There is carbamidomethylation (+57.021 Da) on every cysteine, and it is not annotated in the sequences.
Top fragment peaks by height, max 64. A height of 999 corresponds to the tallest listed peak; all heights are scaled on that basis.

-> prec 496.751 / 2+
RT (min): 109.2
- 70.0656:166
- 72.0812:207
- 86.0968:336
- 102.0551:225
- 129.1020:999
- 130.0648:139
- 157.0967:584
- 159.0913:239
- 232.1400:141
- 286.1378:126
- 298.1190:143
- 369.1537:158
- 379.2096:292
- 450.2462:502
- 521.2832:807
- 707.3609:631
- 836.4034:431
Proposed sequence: GVEWAAFGR, confident, 99%
Molecular formula: C46H65N13O12; Calculated mass: 991.4876 Da; Share of listed intensity explained: 85%; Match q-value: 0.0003; From protein: Elongator complex protein 2 (ELP2, Q6IA86); Measured neutral mass: 991.487 Da; Order taken from the database: G1-V2, G8-R9
Fragment matches:
72.0812: imm(V)
102.0551: imm(E)
129.1020: a2
157.0967: b2
159.0913: imm(W)
232.1400: y2
286.1378: b3
379.2096: y3
450.2462: y4
521.2832: y5
707.3609: y6
836.4034: y7

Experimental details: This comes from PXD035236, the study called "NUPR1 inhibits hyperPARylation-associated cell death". The sample originates from Homo sapiens. Experimental condition: strain: MiaPaCa-2; material: cell lysate immunoprecipitate; treatment: glucose starvation; time: 24 h; extract: anti-GFP immunoprecipitation (GFP-Trap). Protein digestion was performed with trypsin. Fragmentation: HCD; instrument: Q Exactive Plus.